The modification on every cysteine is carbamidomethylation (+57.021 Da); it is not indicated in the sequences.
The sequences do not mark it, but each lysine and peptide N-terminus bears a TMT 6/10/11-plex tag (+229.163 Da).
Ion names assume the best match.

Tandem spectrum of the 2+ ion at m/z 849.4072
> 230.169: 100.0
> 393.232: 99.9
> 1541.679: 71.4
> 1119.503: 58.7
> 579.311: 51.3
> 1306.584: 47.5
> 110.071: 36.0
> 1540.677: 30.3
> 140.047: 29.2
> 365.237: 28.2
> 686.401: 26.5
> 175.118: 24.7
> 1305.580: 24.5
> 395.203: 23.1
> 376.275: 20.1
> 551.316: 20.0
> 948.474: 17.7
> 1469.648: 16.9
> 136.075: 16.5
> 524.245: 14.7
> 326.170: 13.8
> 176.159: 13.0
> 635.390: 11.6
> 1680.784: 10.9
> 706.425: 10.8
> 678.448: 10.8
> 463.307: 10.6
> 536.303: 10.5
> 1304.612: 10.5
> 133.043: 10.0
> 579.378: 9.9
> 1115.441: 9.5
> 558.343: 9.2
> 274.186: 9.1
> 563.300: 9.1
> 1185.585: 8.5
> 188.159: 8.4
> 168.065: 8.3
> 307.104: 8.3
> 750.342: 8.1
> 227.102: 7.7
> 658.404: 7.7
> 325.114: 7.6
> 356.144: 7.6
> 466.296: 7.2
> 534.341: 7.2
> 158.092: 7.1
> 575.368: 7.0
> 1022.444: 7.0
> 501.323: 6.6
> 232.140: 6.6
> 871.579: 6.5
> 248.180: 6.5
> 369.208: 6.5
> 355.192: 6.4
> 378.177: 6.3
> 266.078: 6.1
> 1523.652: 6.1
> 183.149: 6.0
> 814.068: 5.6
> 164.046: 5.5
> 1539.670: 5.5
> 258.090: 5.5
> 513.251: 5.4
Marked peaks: 136.075: immonium Y, 158.092: y1-17, 175.118: y1, 230.169: cleaved tag, 232.140: y2, 356.144: internal PEE, 365.237: a1, 378.177: y3-17, 393.232: b1, 395.203: y3, 524.245: y4, 551.316: a2, 579.311: b2, 750.342: y6, 948.474: b6, 1022.444: y9, 1119.503: y10, 1305.580: y11
Candidate sequences:
1) YWPSANPEEYGR | 0.99
PTMs: only the fixed ones | Formula: C75[13C]4H109N18[15N]O23 | Calculated mass: 1696.8048 Da | Precursor mass error: -2.9 ppm | Intensity explained: 47% | Backbone bonds with an ion: 8 of 11 | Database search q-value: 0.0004 | Protein: Protein-tyrosine-phosphatase (NEMVEDRAFT_v1g93134, A7RTS6) | Position in protein: 147-158 | Species: Nematostella vectensis | Precursor neutral mass: 1696.800 Da | Residues the ladder does not order: S4-N6, P7-E8

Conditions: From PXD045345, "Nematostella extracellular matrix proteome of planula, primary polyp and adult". The sample derives from Nematostella vectensis. The enzyme used for digestion was trypsin. Instrument of acquisition: Q Exactive.